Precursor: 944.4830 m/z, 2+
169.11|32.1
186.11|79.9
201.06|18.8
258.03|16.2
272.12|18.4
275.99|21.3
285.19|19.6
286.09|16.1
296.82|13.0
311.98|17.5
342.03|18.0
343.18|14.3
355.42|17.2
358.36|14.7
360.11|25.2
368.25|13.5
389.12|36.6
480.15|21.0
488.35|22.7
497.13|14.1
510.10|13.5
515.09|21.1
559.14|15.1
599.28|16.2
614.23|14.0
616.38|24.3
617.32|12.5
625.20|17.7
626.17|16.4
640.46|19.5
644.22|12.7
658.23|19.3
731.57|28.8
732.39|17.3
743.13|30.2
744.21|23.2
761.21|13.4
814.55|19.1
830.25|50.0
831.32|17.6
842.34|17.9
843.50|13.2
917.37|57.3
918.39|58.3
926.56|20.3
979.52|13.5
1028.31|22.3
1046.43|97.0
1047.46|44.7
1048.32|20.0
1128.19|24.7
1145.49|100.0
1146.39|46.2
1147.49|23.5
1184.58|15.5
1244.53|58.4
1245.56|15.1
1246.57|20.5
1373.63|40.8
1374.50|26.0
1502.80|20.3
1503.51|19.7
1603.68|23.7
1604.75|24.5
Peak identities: 186.11 (b2); 258.03 (y2-H2O); 275.99 (y2); 285.19 (b3); 389.12 (y3); 497.13 (b5-H2O); 515.09 (b5); 599.28 (y5-NH3); 616.38 (y5); 617.32 (y5 iso1); 644.22 (b6); 743.13 (b7); 830.25 (y7); 831.32 (y7 iso1); 842.34 (b8); 917.37 (y8); 1046.43 (y9); 1047.46 (y9 iso1); 1145.49 (y10); 1146.39 (y10 iso1); 1244.53 (y11); 1245.56 (y11 iso1); 1373.63 (y12); 1374.50 (y12 iso1); 1603.68 (y14); 1604.75 (y14 iso1)
Suggested sequence: GQVTEEVVESVDQVLEK (confident, 99%)
Modifications: none; Theoretical neutral mass: 1886.9473 Da; Mass error: +2.2 ppm; Cleavages seen: 11 of 16; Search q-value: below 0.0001; Protein match: RNA-binding protein, YhbY family (HMPREF0389_00482, D6GSC5); Position in protein: 26-42; Organism: Filifactor alocis; Neutral mass: 1886.951 Da

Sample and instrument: The sample originates from Filifactor alocis. Sample details: material: cells; medium: fastidious anaerobe agar; time: 3 days; extract: tryptic digest (PreOmics iST). The enzyme used for digestion was trypsin. Precursors were fragmented using HCD; instrument: Orbitrap Fusion. MS2 resolution: low (0.5 m/z tolerance).